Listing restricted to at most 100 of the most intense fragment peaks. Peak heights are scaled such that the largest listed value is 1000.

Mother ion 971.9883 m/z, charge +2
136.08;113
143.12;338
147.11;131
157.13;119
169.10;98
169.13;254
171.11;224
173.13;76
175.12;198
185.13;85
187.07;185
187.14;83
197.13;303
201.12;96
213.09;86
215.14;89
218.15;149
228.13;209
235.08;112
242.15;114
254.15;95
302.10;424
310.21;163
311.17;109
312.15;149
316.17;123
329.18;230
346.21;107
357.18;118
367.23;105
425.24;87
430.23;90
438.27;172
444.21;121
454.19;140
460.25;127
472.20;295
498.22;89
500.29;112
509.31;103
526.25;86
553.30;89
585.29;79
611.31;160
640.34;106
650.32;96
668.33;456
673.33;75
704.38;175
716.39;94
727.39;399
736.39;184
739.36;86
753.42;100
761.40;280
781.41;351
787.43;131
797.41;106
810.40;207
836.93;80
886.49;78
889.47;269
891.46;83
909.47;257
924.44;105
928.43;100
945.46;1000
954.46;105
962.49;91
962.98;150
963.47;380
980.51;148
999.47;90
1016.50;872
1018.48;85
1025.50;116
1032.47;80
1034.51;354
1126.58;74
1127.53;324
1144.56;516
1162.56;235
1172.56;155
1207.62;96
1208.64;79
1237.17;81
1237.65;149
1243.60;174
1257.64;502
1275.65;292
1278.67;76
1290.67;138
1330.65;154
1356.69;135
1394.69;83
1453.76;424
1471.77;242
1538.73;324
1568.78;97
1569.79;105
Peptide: GIGEDPVLQAW[Oxidation]GPFNQAK - 90%
Intensity explained: 42% | Measured neutral mass: 1941.962 Da
Explained peaks: a_2 (143.12), y_1 (147.11), b_2 (171.11), y_2-NH3 (201.12), y_2 (218.15), b_3 (228.13), internal-GED (302.10), internal-PVL (310.21), internal-DPV (312.15), y_3-NH3 (329.18), y_3 (346.21), b_4 (357.18), internal-DPVL (425.24), internal-PVLQ (438.27), a_5 (444.21), b_5-H2O (454.19), y_4 (460.25), b_5 (472.20), internal-PVLQA (509.31), a_7 (640.34), b_7-H2O (650.32), b_7 (668.33), y_6 (704.38), y_13 2+ (736.39), a_8 (753.42), y_7 (761.40), b_8 (781.41), b_9-H2O (891.46), b_9 (909.47), b_10-H2O (962.49), prec-H2O 2+ (962.98), y_8 (963.47), b_10 (980.51), y_9 (1034.51), y_10 (1162.56), y_11 (1275.65), y_13 (1471.77), y_14-H2O (1568.78), y_14-H2O 13C (1569.79)

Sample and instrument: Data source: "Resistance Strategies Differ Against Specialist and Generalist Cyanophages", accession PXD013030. Sample conditions: organism: Synechococcus; treatment: cyanophage infection. Proteins were digested with trypsin. For these measurements the instrument was Q Exactive and fragmentation was done by HCD.